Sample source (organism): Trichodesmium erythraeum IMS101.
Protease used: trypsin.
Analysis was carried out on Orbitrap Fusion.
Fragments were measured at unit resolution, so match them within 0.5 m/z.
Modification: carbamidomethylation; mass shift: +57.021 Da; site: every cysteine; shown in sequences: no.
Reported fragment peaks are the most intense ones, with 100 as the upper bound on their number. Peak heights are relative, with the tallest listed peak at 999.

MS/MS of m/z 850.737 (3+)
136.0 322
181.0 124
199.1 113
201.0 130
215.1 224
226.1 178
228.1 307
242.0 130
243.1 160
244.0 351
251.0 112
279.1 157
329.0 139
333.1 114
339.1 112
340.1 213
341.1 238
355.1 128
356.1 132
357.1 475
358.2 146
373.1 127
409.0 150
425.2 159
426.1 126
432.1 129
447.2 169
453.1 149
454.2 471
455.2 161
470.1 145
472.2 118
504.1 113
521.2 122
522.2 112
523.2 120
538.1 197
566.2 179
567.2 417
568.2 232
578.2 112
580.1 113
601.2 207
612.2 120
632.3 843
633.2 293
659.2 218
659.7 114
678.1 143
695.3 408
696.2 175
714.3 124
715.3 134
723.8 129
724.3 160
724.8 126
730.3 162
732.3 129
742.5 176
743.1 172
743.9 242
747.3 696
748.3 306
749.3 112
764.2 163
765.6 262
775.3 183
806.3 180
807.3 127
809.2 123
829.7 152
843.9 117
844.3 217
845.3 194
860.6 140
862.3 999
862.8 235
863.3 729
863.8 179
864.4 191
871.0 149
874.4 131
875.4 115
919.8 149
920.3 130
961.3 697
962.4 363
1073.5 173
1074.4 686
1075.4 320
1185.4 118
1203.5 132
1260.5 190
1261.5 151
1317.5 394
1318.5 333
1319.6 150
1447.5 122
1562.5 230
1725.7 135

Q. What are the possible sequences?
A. QDLNLEIYDEGGELVDDGKNTGR
Reliability: almost certain, 99%

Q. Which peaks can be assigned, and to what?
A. 136.0: imm. Y; 226.1: b2-H2O+; 244.0: b2+; 329.0: a3+; 333.1: y3+; 339.1: b3-H2O+; 357.1: b3+; 358.2: b3+ isotope; 447.2: y4+; 453.1: b4-H2O+; 566.2: b5-H2O+; 567.2: b5-NH3+; 632.3: y6+; 633.2: y6+ isotope; 659.2: y13++; 695.3: b6-H2O+; 696.2: b6-H2O+ isotope; 724.3: y14++; 747.3: y7+; 748.3: y7+ isotope; 844.3: y8-H2O+; 862.3: y8+; 862.8: y16++; 919.8: y17++; 961.3: y9+; 962.4: y9+ isotope; 1074.4: y10+; 1075.4: y10+ isotope; 1203.5: y11+; 1260.5: y12+; 1261.5: y12+ isotope; 1317.5: y13+; 1318.5: y13+ isotope